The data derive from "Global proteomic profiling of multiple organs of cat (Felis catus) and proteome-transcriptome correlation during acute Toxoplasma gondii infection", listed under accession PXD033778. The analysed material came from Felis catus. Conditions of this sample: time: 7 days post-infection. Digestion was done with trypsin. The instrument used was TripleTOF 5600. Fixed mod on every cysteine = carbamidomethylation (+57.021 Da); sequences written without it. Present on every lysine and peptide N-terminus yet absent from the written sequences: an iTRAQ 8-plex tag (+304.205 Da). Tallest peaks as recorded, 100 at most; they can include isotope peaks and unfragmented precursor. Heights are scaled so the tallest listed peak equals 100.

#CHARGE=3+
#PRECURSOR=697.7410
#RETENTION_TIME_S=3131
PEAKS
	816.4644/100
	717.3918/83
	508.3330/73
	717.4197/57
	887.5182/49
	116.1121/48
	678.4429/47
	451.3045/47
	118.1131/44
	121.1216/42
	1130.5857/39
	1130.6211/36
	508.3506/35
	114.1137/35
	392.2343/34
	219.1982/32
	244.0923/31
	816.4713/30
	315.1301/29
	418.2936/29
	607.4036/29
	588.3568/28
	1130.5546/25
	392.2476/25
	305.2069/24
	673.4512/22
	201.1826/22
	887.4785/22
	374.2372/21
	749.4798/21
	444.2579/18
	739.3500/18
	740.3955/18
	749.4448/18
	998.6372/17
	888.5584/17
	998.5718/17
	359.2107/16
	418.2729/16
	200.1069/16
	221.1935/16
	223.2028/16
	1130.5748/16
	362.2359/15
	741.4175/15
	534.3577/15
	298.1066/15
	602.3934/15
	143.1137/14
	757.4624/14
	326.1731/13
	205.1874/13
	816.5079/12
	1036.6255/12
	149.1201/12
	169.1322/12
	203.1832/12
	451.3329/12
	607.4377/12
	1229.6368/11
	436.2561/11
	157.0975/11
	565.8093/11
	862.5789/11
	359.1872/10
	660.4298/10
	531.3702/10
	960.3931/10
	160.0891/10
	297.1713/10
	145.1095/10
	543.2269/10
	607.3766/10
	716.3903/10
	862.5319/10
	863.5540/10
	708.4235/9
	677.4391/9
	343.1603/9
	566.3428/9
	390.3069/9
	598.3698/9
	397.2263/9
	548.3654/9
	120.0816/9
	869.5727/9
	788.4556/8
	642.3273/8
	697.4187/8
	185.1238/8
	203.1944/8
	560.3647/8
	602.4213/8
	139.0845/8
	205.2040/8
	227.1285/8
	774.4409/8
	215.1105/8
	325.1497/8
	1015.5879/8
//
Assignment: SPVEVAQDVLAAVGK
Match probability: 99%
Calculated mass: 2090.2197 Da; Error: -8.8 ppm; Intensity explained: 33%; Cleavages seen: 12 of 14; Protein: Dehydrogenase/reductase SDR family member 7B (DHRS7B, A0ABI7Y798); Location: 339-353; Protein's organism: Felis catus; Observed mass: 2090.201 Da
Fragment assignments: 114.1137 [reporter] | 116.1121 [reporter] | 118.1131 [reporter] | 121.1216 [reporter] | 315.1301 [internal AQD] | 343.1603 [internal QDV] | 392.2476 [b1+] | 508.3330 [y2+] | 560.3647 [a3+] | 588.3568 [b3+] | 607.4036 [y3+] | 660.4298 [y4-H2O+] | 678.4429 [y4+] | 717.4197 [b4+] | 749.4798 [y5+] | 816.4713 [b5+] | 862.5789 [y6+] | 887.5182 [b6+] | 1015.5879 [b7+] | 1130.5857 [b8+]